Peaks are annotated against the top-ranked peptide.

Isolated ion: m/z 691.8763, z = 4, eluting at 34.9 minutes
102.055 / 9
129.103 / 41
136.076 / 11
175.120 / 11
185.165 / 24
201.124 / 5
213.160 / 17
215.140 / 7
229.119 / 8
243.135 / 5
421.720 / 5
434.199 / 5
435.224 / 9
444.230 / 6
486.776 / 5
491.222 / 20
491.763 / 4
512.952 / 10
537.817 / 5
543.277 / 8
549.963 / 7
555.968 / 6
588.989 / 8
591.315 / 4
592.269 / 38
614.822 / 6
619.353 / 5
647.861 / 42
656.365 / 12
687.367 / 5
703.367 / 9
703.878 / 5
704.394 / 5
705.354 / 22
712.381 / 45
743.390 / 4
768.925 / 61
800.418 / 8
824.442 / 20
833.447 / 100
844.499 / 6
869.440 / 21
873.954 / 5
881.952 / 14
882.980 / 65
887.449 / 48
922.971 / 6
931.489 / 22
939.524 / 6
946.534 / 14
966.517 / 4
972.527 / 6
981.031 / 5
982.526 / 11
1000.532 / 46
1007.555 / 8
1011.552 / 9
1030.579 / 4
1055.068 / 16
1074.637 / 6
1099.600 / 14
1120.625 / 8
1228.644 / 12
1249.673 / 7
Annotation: 175.12 y1 +R; 434.20 y4 +GSD; 491.22 y5 +G; 592.27 y6 +T; 705.35 y7 +I; 833.45 y8 +K; 946.53 y9 +L; 1074.64 y10 +K; 537.82 y10^2; 619.35 y11^2 +Y; 647.86 y12^2 +G; 712.38 y13^2 +E; 768.93 y14^2 +L; 512.95 y14^3; 555.97 y15^3 +E; 882.98 y16^2 +V; 588.99 y16^3; 939.52 y17^2 +I; 1011.55 y19^2 +GS; 1055.07 y20^2 +S; 543.28 b5; 656.37 b6 +I; 743.39 b7 +S; 800.42 b8 +G; 887.45 b9 +S; 444.23 b9^2; 1000.53 b10 +I; 1099.60 b11 +V; 1228.64 b12 +E; 614.82 b12^2; 966.52 b18^2; 1030.58 b19^2 +K; 824.44 y15-18^2; 869.44 b9-18; 435.22 b9-18^2; 982.53 b10-18; 491.76 b10-18^2; 687.37 precursor-18^4; 185.17 int(IV-28); 201.12 int(IS); 213.16 int(IV); 215.14 int(IT); 229.12 int(VE); 243.14 int(EI); 102.06 Imm-E; 136.08 Imm-Y
Proposed peptides:
* KIGDEISGSIVELEGYKLKITGGSDR: 0.99
Formula: C120H202N32O42; Mass error: +3.9 ppm; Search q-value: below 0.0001; Protein match: Small ribosomal subunit protein eS6 (rps6e, Q6LXY7); Protein positions: 29-54; Observed mass: 2763.476 Da

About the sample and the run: The study's record names Nitratidesulfovibrio vulgaris str. Hildenborough and Methanococcus maripaludis S2. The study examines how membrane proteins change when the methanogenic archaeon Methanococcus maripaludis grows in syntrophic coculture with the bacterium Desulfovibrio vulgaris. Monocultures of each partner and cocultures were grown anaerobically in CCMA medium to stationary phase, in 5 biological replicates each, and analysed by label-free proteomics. Sample details: treatment: monoculture; material: whole cells; medium: CCMA medium, anaerobic, 37 °C; time: stationary phase. Protein digestion was performed with trypsin. Note that the data were acquired on Orbitrap Exploris 480 with HCD fragmentation.